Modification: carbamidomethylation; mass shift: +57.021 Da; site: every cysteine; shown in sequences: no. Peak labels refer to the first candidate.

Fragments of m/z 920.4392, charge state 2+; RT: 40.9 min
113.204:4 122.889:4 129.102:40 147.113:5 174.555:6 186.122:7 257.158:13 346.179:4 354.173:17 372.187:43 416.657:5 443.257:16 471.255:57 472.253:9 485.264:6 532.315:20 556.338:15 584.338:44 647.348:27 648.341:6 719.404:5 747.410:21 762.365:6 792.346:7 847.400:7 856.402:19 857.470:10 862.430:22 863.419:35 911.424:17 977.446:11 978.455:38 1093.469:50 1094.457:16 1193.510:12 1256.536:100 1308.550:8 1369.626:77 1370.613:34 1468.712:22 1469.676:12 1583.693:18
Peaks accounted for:
y11 1256.536
y12 1369.626
b5 471.255
y10 1093.469
b6 584.338
b4 372.187
y1-H2O 129.102
y9 978.455
y8 863.419
y6 647.348
b8 862.430
y13 1468.712
b7 747.410
y5 532.315
y15++ 856.402
y14 1583.693
precursor-H2O++ 911.424
b4-H2O 354.173
a5 443.257
b3 257.158
b11 1193.510
b9 977.446
b12 1308.550
int GK 186.122
b16++ 847.400
y7 762.365
a7 719.404
y1 147.113
Proposed peptide: AGKDVLYDDTDDRAGTK
ID confidence: 99%
Chemical formula: C76H122N22O31; Explained intensity: 85%; Bonds covered: 12 of 16; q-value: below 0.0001

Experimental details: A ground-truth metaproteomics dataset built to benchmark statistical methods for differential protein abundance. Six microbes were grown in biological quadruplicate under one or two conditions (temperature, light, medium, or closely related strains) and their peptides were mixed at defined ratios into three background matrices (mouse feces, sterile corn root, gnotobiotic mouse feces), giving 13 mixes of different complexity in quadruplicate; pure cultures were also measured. The peptides come from proteins digested with trypsin. Peptides were fragmented with HCD and the spectra were recorded on Orbitrap Exploris 480.